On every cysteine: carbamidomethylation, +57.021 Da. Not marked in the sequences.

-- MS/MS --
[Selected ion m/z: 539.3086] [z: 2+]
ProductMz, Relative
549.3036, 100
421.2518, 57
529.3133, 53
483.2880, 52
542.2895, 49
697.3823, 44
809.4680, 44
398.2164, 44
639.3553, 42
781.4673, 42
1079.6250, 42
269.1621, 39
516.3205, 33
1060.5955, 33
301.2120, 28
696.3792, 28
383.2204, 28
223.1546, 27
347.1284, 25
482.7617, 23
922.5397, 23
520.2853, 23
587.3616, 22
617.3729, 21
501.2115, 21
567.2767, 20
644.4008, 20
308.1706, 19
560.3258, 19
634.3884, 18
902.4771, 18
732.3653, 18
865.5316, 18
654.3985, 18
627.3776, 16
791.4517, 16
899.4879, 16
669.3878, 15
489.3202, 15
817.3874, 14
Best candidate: HGILQFLHI [high, 98%]
PTMs: none
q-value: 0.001
Observed mass: 1076.603 Da
Cleavage: one end was not made by the enzyme
Stretches of unproven order: H1-I3, H8-I9
Fragment matches: {"269.1621": "y2+", "308.1706": "b3+", "398.2164": "int. FLH", "421.2518": "b4+", "529.3133": "y4+", "549.3036": "b5+", "696.3792": "b6+", "781.4673": "a7+", "791.4517": "b7-H2O+", "809.4680": "b7+"}

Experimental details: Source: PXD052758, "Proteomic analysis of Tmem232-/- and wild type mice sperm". Taxonomy: Mus musculus. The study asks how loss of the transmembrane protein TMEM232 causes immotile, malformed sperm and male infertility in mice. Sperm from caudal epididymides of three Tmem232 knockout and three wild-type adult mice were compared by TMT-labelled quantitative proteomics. The sample: material: sperm from caudal epididymis; time: 8 weeks old; multiplexed genotypes: Tmem232 knockout and wild type. Peptides were produced with trypsin as the protease. The peptides were measured on timsTOF Pro. Charge deconvolution was applied to those fragments whose charge was readable.